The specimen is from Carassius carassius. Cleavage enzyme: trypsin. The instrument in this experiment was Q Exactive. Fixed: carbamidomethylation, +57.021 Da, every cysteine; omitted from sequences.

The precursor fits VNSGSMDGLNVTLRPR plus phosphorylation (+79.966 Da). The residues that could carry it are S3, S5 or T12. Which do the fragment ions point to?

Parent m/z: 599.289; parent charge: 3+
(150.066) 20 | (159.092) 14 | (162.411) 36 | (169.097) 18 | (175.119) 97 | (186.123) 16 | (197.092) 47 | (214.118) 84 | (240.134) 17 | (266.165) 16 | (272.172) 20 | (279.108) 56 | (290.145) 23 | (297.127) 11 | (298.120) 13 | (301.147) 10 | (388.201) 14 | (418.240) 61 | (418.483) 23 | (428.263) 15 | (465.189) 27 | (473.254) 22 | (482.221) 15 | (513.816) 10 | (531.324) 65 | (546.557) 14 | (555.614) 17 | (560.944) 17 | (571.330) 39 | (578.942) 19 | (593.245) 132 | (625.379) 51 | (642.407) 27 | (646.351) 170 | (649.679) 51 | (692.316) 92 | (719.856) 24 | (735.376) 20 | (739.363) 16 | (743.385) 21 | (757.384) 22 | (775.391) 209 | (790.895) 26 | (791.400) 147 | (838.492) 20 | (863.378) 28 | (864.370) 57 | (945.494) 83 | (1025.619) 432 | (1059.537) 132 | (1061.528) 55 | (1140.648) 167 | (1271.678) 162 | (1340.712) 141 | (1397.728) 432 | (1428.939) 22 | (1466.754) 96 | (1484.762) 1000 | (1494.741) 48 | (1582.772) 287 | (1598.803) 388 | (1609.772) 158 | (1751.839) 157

S5 accounts for b3 at 301.147 and y12^2 at 719.856, which S3 cannot do. Agreement with y9 at 1025.619, y10 at 1140.648 and y11 at 1271.678 is found for S5 but not for T12. The modification lies on S5, hence VNSGS[Phospho]MDGLNVTLRPR.

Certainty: 0.90
Could also be: VNS[Phospho]GSMDGLNVTLRPR, 0.10
Matched peaks for the first candidate: y1 175.119 | a2 186.123 | b2-NH3 197.092 | b2 214.118 | y2 272.172 | b3 301.147 | y7^2 428.263 | y5-NH3 625.379 | y5 642.407 | y12^2 719.856 | y13-H2O^2 739.363 | y7-NH3 838.492 | y9 1025.619 | y10 1140.648 | y11 1271.678 | y12-H3PO4 1340.712 | y13-H3PO4 1397.728 | y14-H3PO4 1484.762 | y14 1582.772 | y15-H3PO4 1598.803